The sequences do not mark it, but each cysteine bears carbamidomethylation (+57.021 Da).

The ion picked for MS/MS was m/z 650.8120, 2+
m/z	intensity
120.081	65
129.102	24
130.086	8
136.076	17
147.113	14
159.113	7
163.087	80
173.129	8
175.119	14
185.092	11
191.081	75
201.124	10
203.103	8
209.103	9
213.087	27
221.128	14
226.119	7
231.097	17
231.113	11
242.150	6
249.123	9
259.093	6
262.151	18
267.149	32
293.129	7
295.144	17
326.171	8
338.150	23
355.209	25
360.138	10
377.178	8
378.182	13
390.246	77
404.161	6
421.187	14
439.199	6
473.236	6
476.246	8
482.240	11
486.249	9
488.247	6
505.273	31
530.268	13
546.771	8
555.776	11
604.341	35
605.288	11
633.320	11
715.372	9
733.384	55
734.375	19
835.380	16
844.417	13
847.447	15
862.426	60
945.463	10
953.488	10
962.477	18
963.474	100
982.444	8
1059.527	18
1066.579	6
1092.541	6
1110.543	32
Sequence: (carb)-FFTEEVDSRK
How sure: 0.99
Chemical formula: C57H85N15O20
Theoretical neutral mass: 1299.6095 Da
Precursor error: -0.1 ppm
Neutral mass: 1299.609 Da
Order not shown by the fragments: S8-R9
Matched peaks:
y(1) 147.113
y(3) 390.246
y(4) 505.273
y(5) 604.341
y(6) 733.384
y(7) 862.426
y(8) 963.474
y(8)(2+) 482.240
y(9) 1110.543
y(9)(2+) 555.776
b(1) 191.081
b(2) 338.150
b(3) 439.199
y(1)-H2O 129.102
y(1)-NH3 130.086
y(4)-NH3 488.247
y(6)-H2O 715.372
y(7)-H2O 844.417
y(8)-H2O 945.463
y(8)-H2O(2+) 473.236
y(9)-H2O 1092.541
y(9)-H2O(2+) 546.771
b(3)-H2O 421.187
a(1) 163.087
TE-CO internal 203.103
TE-H2O internal 213.087
FT-CO internal 221.128
TE internal 231.097
FT-H2O internal 231.113
FT internal 249.123
EE internal 259.093
TEE internal 360.138
imm F 120.081

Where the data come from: The biological source of the sample is Homo sapiens. Conditions of this sample: clinical group: histologically normal; time: adult; material: monocytes; extract: basic reversed-phase peptide fractionation; method: basic reversed-phase fractionation, LTQ Orbitrap Elite; fraction: 16. The proteins had been digested by trypsin. Fragmentation | HCD.